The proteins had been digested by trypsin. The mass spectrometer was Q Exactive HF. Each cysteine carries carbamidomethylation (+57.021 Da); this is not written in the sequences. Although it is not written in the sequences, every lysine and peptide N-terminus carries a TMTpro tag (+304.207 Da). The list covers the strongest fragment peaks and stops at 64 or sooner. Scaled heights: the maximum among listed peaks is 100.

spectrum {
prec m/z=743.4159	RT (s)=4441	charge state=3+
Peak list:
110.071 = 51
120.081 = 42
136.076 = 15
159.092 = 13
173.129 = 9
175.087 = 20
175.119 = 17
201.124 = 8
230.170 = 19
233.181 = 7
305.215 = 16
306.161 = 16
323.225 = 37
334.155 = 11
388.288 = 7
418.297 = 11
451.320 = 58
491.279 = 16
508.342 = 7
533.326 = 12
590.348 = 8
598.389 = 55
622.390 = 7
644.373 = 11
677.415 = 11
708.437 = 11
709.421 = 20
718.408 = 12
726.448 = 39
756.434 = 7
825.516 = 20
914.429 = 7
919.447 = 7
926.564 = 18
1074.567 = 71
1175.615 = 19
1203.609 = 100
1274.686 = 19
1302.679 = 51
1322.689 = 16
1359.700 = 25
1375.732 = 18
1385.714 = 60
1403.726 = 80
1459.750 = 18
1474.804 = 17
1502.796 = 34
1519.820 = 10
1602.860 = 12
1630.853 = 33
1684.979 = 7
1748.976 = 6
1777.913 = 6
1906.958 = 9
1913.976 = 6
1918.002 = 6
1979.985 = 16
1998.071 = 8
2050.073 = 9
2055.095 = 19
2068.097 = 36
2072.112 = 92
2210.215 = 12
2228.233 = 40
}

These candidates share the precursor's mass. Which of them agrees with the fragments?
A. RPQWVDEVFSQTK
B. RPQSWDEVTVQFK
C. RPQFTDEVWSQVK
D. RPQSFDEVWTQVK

Option B. Matches (b and y ions) = 2 for A, 12 for B, 3 for C and 2 for D.

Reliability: high, 99%
Annotated peaks:
120.081: imm. F
159.092: imm. W
173.129: int(VT-CO)
201.124: int(VT)
305.215: whole tag
451.320: y(1)
598.389: y(2)
708.437: y(3)-H2O
709.421: y(3)-NH3
726.448: y(3)
756.434: b(4)-NH3
825.516: y(4)
926.564: y(5)
1074.567: b(6)
1175.615: a(7)
1203.609: b(7)
1274.686: a(8)
1302.679: b(8)
1375.732: a(9)
1385.714: b(9)-H2O
1403.726: b(9)
1474.804: a(10)
1502.796: b(10)
1602.860: a(11)
1630.853: b(11)
1777.913: b(12)
2228.233: p